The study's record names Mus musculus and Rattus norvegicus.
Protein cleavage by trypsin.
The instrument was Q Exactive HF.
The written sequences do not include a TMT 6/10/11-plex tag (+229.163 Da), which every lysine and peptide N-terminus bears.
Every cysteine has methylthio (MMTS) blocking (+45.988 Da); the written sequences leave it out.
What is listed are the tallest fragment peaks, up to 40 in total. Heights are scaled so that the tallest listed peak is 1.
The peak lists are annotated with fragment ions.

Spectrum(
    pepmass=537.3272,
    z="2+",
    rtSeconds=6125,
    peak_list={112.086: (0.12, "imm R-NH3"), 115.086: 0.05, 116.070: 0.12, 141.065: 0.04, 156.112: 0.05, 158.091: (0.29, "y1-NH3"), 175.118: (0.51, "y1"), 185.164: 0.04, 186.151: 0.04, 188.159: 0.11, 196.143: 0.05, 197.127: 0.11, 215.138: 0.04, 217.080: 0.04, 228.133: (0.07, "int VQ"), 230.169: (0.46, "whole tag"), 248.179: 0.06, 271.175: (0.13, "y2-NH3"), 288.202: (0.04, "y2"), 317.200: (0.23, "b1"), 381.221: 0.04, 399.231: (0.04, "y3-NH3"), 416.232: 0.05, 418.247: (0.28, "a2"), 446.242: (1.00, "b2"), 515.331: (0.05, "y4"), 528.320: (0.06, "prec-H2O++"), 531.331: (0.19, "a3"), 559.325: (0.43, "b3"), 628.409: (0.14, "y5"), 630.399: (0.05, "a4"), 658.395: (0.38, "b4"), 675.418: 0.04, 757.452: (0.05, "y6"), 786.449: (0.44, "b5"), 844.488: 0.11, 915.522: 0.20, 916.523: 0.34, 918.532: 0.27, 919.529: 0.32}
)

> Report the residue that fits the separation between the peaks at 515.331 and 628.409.
They sit 113.078 apart, and that matches leucine or isoleucine (L/I) (residue mass 113.084).

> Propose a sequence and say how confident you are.
1. SEIVQLR (confidence 0.99)